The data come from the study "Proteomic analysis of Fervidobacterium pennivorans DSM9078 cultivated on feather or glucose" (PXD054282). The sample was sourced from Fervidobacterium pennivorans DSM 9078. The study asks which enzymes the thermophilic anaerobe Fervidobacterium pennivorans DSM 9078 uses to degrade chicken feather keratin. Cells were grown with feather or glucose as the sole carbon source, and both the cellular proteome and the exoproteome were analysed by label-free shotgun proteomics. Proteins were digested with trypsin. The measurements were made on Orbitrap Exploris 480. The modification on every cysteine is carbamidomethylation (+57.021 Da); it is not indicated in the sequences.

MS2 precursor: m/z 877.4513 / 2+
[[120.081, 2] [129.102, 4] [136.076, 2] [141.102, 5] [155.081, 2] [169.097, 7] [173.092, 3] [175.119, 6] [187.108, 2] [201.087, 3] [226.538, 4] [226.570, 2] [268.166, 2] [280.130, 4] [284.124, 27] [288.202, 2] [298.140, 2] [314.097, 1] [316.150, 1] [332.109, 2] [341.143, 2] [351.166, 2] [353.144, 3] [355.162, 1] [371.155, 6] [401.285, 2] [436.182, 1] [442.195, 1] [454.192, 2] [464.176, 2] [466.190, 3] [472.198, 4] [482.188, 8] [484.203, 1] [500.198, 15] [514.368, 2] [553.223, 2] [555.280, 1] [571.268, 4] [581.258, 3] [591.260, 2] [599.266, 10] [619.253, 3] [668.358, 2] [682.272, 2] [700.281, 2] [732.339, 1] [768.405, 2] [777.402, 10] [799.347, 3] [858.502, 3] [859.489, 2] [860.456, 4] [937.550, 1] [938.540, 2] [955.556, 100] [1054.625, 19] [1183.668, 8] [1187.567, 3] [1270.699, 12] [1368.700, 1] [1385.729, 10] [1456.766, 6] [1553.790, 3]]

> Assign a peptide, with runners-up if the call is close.
EAPADSEVPSQELLIR [99%]

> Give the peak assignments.
- internal AP-28, 141.102
- internal AP, 169.097
- a2, 173.092
- y1, 175.119
- b2, 201.087
- b3-18, 280.130
- internal PAD, 284.124
- y2, 288.202
- b3, 298.140
- internal DSE-18, 314.097
- internal SEV, 316.150
- internal DSE, 332.109
- b4-18, 351.166
- internal APAD, 355.162
- internal PADS, 371.155
- y3, 401.285
- internal PSQE, 442.195
- b5-18, 466.190
- b5, 484.203
- internal PADSE, 500.198
- y4, 514.368
- b6-18, 553.223
- internal PSQEL, 555.280
- internal PADSEV, 599.266
- internal PSQELL, 668.358
- b7-18, 682.272
- b7, 700.281
- y14-18^2+, 768.405
- b8, 799.347
- y7, 858.502
- y8-18, 937.550
- y8, 955.556
- y9, 1054.625
- y10, 1183.668
- y11, 1270.699
- y12-17, 1368.700
- y12, 1385.729
- y13, 1456.766

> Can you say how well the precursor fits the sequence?
theoretical_mz=877.4520; error=-0.8 ppm.

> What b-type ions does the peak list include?
b2, b3, b5, b7 and b8.

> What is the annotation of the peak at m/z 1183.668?
m/z 1183.668 corresponds to y10, i.e. the last 10 residues (EVPSQELLIR), charge 1+.